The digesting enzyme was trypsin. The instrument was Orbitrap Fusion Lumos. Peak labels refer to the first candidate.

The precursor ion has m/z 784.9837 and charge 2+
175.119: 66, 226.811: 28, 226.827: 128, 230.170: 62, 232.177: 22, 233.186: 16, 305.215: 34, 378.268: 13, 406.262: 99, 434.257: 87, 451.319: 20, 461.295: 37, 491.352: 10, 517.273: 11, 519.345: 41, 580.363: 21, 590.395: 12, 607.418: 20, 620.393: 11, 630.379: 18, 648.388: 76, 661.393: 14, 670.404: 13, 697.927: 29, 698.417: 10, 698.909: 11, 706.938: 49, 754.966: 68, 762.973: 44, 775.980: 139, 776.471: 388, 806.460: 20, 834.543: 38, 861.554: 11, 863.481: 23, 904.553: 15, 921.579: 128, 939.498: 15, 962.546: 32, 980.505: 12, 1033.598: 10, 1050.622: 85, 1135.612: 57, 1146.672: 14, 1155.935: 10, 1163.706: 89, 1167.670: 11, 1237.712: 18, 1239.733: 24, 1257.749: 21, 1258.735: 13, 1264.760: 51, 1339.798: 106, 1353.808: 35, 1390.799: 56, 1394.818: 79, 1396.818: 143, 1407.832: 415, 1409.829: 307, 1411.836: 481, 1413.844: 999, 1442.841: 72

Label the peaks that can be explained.
  175.119 y(1)
  607.418 y(2)
  834.543 y(5)
  921.579 y(6)
  461.295 y(6)++
  1050.622 y(7)
  1163.706 y(8)
  406.262 b(1)
  519.345 b(2)
  648.388 b(3)
  806.460 b(5)
  863.481 b(6)
  962.546 b(7)
  697.927 b(8)++
  590.395 y(2)-NH3
  904.553 y(6)-NH3
  1033.598 y(7)-NH3
  1146.672 y(8)-NH3
  630.379 b(3)-H2O
  378.268 a(1)
  491.352 a(2)
  620.393 a(3)
  775.980 prec-H2O++
  776.471 prec-NH3++
  305.215 whole tag

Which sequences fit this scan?
(tmtpro)-TLESAGVK(tmtpro)R
Estimated confidence: 0.99
Other contenders: nothing close

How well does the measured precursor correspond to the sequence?
By calculation the m/z is 784.9844, which means an error of -0.9 ppm.

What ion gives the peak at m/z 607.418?
Identity of m/z 607.418: y(2) - the last 2 residues (KR), charge 1+.